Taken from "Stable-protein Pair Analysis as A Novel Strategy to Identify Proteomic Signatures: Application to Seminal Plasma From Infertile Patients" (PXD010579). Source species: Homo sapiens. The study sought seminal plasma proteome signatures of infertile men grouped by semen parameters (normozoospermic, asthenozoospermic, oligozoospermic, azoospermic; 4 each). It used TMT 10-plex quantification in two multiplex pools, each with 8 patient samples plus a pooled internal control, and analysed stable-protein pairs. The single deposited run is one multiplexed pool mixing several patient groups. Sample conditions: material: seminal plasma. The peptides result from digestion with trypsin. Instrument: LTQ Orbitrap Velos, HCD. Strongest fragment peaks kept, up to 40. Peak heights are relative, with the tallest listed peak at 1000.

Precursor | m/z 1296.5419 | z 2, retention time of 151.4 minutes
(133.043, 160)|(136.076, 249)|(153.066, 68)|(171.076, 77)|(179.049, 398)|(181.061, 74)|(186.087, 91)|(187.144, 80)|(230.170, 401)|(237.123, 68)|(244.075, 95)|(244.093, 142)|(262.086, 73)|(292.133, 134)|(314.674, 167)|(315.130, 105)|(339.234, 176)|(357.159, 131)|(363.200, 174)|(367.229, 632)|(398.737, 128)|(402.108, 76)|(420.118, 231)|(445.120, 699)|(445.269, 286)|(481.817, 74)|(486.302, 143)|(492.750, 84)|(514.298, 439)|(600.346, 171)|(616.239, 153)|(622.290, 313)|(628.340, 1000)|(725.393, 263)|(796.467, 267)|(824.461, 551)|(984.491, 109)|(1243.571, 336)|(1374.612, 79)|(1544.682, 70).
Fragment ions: 179.049 (y1), 292.133 (y2), 367.229 (b1), 514.298 (b2), 628.340 (b3), 725.393 (b4), 824.461 (b5), 984.491 (b6), 1243.571 (b9), 1374.612 (b10), 1544.682 (b12-H2O), 339.234 (a1), 486.302 (a2), 600.346 (a3), 796.467 (a5), 186.087 (internal AN), 244.075 (internal C[Carbamidomethyl]T-H2O), 244.093 (internal NE), 262.086 (internal C[Carbamidomethyl]T), 315.130 (internal ANE), 357.159 (internal PVC[Carbamidomethyl]), 420.118 (internal C[Carbamidomethyl]GSD), 616.239 (internal PVC[Carbamidomethyl]GSD), 133.043 (imm C(cam)), 136.076 (imm Y), 230.170 (tag ion)
Hits:
1. [TMT6plex]-HFNPVC[Carbamidomethyl]GSDMSTYANEC[Carbamidomethyl]TLC[Carbamidomethyl] (0.99)
Matched intensity: 74%
Bond coverage: 10 of 19
Protein: Serine protease inhibitor Kazal-type 2 (SPINK2, P20155)
Residues: 47-66
Protein's organism: Homo sapiens
Specificity: one end was not made by the enzyme
Order not shown by the fragments: G7-D9, S11-T18